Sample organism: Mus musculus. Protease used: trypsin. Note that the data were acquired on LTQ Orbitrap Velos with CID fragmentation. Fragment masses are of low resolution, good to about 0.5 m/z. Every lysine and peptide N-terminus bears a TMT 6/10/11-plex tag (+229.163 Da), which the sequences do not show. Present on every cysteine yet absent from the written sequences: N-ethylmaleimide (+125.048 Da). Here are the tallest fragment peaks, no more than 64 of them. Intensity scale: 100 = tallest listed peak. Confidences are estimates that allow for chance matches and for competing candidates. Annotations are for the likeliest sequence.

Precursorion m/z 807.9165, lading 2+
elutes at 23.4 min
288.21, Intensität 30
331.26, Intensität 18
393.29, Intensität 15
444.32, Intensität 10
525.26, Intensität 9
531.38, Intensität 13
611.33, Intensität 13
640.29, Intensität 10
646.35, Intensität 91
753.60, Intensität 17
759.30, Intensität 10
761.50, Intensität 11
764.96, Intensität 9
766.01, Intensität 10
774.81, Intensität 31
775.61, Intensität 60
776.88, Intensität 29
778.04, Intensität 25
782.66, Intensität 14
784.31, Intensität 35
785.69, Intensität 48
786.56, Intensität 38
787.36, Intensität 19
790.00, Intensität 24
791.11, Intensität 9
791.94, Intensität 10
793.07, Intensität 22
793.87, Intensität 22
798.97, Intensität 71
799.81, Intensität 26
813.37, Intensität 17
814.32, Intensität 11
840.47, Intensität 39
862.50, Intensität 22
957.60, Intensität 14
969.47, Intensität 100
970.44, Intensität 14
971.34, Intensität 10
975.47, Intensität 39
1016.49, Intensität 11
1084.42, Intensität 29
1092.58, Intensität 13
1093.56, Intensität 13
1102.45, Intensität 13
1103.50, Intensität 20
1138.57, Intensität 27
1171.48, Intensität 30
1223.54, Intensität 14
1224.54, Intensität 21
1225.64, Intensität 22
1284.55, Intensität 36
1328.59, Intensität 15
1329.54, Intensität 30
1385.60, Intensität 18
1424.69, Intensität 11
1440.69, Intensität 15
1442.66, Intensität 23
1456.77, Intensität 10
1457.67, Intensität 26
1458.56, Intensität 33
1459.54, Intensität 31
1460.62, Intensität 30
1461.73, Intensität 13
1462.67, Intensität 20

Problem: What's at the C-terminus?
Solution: Arginine, written R.

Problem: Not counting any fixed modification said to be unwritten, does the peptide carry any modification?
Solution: No, nothing to report.

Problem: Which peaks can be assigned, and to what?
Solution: 640.29 [y5+]; 840.47 [y7+]; 969.47 [y8+]; 1084.42 [y9+]; 1171.48 [y10+]; 1284.55 [y11+]; 331.26 [b1+]; 444.32 [b2+]; 531.38 [b3+]; 646.35 [b4+]; 862.50 [b6+]; 975.47 [b7+]; 1138.57 [b8+]; 1225.64 [b9+]; 1440.69 [b11+]; 957.60 [b7-H2O+]; 798.97 [precursor-H2O++]; 970.44 [y8+ M+1]

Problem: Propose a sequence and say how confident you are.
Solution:
1. TLSDESIYSSQR [0.99]

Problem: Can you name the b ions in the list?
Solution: b1, b2, b3, b4, b6, b7, b8, b9 and b11.

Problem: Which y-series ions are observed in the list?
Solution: y5, y7, y8, y9, y10 and y11.

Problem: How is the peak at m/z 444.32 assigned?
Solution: You are looking at b2+ at m/z 444.32, which corresponds to the first 2 residues (TL), charge 1+.

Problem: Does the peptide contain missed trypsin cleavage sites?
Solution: The peptide contains none.